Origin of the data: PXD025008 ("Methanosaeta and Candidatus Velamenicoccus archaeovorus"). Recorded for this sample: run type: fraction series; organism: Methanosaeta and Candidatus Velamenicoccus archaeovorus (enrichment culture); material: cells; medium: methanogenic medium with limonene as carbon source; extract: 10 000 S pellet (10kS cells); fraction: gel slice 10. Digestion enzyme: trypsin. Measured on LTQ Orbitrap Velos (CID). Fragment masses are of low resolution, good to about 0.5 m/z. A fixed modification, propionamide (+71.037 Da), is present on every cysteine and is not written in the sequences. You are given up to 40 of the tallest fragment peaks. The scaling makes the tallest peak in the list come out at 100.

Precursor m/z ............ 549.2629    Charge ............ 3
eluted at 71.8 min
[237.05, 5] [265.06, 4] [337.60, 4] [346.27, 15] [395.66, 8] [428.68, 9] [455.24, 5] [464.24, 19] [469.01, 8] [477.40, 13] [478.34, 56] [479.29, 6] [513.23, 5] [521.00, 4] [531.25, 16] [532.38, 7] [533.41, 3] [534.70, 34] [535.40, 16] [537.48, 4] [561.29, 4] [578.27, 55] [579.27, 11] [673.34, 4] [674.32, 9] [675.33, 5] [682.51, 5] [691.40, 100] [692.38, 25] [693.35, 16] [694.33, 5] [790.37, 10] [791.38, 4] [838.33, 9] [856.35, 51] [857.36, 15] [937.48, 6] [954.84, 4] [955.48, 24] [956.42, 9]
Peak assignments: 464.24 is y4; 691.40 is y6 +LN; 346.27 is y6 2+; 790.37 is y7 +V; 395.66 is y7 2+; 477.40 is y8 2+ +Y; 265.06 is b2 +TY; 856.35 is b7; 428.68 is b7 2+; 955.48 is b8 +V; 478.34 is b8 2+; 673.34 is y6-H2O; 674.32 is y6-NH3; 682.51 is y12-H2O 2+; 838.33 is b7-H2O; 937.48 is b8-H2O; 237.05 is a2; 534.70 is y9 2+ or b9 2+; 578.27 is y5 or b5; 692.38 is y6 isotope; 791.38 is y7 isotope; 857.36 is b7 isotope; 956.42 is b8 isotope
Ranked matches:
1. TYDVVDYVLNGEMK (confidence 0.99)
Molecular formula: C73H112N16O25S | Calculated monoisotopic mass: 1644.7705 Da | Explained intensity: 80% | Measured neutral mass: 1644.767 Da